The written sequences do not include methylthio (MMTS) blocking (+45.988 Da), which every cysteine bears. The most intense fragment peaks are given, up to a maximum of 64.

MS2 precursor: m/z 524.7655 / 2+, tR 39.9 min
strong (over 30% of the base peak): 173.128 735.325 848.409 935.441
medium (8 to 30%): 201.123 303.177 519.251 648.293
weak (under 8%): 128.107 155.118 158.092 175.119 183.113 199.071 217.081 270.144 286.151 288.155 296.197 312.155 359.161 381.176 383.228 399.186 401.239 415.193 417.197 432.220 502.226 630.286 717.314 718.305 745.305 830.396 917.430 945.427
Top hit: ISISESEGAR
P(correct): 99%
Close rivals: n/a
PTMs: none
Formula: C42H73N13O18
Calculated monoisotopic mass: 1047.5197 Da
Intensity explained: 97%
Protein's organism: Marchantia polymorpha
Measured neutral mass: 1047.516 Da
Order taken from the database: G8-A9
Interpreted peaks: y1 175.12; y3 303.18; y4 432.22; y5 519.25; y6 648.29; y7 735.33; y8 848.41; y9 935.44; b2 201.12; b4 401.24; y1-NH3 158.09; y3-NH3 286.15; y4-NH3 415.19; y5-NH3 502.23; y6-H2O 630.29; y7-H2O 717.31; y7-NH3 718.31; y7-H2O^2+ 359.16; y8-H2O 830.40; y9-H2O 917.43; b2-H2O 183.11; b3-H2O 296.20; b4-H2O 383.23; a2 173.13; internal SE-H2O 199.07; internal SE 217.08; internal SIS-H2O 270.14; internal SIS 288.16; internal SISE 417.20

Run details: The material is from Marchantia polymorpha. Peptides were produced with trypsin as the protease. Measured on Orbitrap Exploris 480 (HCD).